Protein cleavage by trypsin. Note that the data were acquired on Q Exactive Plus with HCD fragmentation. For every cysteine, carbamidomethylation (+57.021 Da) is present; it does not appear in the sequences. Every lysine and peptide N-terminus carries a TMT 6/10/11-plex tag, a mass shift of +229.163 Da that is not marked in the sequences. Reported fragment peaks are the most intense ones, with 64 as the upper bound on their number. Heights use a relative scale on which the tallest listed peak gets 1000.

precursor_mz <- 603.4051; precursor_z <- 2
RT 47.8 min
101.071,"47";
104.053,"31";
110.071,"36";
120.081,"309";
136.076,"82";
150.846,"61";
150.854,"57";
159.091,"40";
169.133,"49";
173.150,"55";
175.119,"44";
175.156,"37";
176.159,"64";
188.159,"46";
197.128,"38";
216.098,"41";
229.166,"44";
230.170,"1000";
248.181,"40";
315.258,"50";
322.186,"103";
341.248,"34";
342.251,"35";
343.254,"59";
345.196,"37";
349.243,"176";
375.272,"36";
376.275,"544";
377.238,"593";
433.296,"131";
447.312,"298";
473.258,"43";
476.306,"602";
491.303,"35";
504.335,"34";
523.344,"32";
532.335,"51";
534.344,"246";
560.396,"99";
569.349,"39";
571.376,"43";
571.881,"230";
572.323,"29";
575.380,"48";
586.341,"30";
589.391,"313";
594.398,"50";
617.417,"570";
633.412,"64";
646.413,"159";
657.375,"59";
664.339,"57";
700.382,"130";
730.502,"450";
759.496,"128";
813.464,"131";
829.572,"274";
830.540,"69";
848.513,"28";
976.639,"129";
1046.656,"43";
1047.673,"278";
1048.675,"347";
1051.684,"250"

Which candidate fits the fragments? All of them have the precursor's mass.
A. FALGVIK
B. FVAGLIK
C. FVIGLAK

Selected: C, FVIGLAK. Looking at matched b and y ions, we get 4 for A, 6 for B and 12 for C.

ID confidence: secure
Ion assignments: 376.275: y(1) +K; 447.312: y(2) +A; 560.396: y(3) +L; 617.417: y(4) +G; 730.502: y(5) +I; 829.572: y(6) +V; 377.238: b(1) +F; 476.306: b(2) +V; 589.391: b(3) +I; 646.413: b(4) +G; 759.496: b(5) +L; 830.540: b(6) +A; 571.376: b(3)-H2O; 349.243: a(1); 594.398: prec-H2O^2; 120.081: immonium F; 230.170: whole tag
Likely interfering peptide: GADLAVDCLGGLDFR (3+), giving 175.119: y(1); 322.186: y(2); 473.258: b(3); 586.341: b(4); 657.375: b(5); 664.339: y(6)